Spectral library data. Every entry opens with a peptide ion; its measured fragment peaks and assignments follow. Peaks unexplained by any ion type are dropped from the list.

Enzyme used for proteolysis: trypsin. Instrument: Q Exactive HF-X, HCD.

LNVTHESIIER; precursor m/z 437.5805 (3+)
BEGIN PEAKS
110.07[49] [H immonium]
175.12[100] [y(1)]
200.14[52] [a(2)]
228.14[41] [b(2)]
239.12[28] [internal TH]
411.23[25] [b(4)-NH3]
417.25[37] [y(3)]
442.24[84] [y(7)²⁺]
492.77[58] [y(8)²⁺]
590.81[35] [y(10)-NH3²⁺]
599.32[48] [y(10)²⁺]
617.37[59] [y(5)]
746.41[66] [y(6)]
883.48[30] [y(7)]
984.53[27] [y(8)]
END PEAKS
ID confidence: 99%

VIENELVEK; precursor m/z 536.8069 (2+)
BEGIN PEAKS
129.10[14] [y(1)-H2O]
130.09[10] [y(1)-NH3]
147.11[19] [y(1)]
185.17[100] [a(2)]
213.16[27] [b(2)]
243.14[6] [internal IE]
258.15[7] [y(2)-H2O]
276.16[9] [y(2)]
355.13[6] [internal ENE-H2O]
373.14[10] [internal ENE]
375.23[13] [y(3)]
486.23[7] [internal IENE]
488.32[8] [y(4)]
731.40[16] [y(6)]
842.44[10] [y(7)-H2O]
860.45[67] [y(7)]
973.53[14] [y(8)]
END PEAKS
ID confidence: 99%